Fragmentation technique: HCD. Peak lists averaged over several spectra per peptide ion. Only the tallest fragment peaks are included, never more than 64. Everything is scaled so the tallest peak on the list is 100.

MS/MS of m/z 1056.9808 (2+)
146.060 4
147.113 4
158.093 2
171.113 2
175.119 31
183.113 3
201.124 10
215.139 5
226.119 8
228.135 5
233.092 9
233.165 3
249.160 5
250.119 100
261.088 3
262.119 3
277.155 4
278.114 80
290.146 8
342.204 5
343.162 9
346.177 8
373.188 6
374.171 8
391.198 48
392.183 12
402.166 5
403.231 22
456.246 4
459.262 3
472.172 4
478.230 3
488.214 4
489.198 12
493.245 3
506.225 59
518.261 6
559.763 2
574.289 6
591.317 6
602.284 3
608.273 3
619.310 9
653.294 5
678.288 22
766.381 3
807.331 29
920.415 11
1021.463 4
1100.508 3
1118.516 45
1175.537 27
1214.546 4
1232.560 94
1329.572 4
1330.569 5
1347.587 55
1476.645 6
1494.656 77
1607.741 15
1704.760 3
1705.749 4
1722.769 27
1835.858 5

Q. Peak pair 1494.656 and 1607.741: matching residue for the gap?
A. gap=113.085; residue=leucine or isoleucine (L/I); residue mass=113.084

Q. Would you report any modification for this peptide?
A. Yes - carbamidomethylation on C14.

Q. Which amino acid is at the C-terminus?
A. Arginine (R).

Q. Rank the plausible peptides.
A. NYIDIFDGGPTLEC[+57.0215]DIDR, probability 99%

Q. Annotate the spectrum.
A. 250.119 is a2 | 1232.560 is y11 | 278.114 is b2 | 1494.656 is y13 | 506.225 is b4 | 1347.587 is y12 | 391.198 is b3 | 1118.516 is y9 | 175.119 is y1 | 807.331 is y6 | 1722.769 is y15 | 1175.537 is y10 | 678.288 is y5 | 403.231 is y3 | 1607.741 is y14 | 392.183 is internal-YID | 489.198 is b4-17 | 920.415 is y7 | 619.310 is b5 | 290.146 is y2 | 374.171 is b3-17 | 518.261 is y4 | 591.317 is a5 | 373.188 is b3-18 | 1476.645 is y13-18 | 342.204 is internal-IDI | 1835.858 is y16 | 249.160 is internal-YI-28 | 215.139 is internal-TL | 1330.569 is y12-17 | 488.214 is b4-18 | 1329.572 is y12-18 | 1021.463 is y8 | 1214.546 is y11-18 | 277.155 is internal-YI | 1705.749 is y15-17 | 602.284 is b5-17 | 608.273 is y11-17^2 | 478.230 is a4 | 766.381 is b6 | 261.088 is b2-17 | 1100.508 is y9-18 | 1704.760 is y15-18 | 158.093 is y1-17 | 559.763 is y9^2

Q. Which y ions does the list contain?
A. y1, y2, y3, y4, y5, y6, y7, y8, y9, y10, y11, y12, y13, y14, y15 and y16.

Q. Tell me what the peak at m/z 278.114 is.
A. The peak at m/z 278.114 is b2: the first 2 residues (NY), charge 1+.

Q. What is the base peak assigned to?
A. mz=250.119; ion=a2; description=the first 2 residues (NY), charge 1+, minus CO

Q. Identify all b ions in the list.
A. b2, b3, b4, b5 and b6.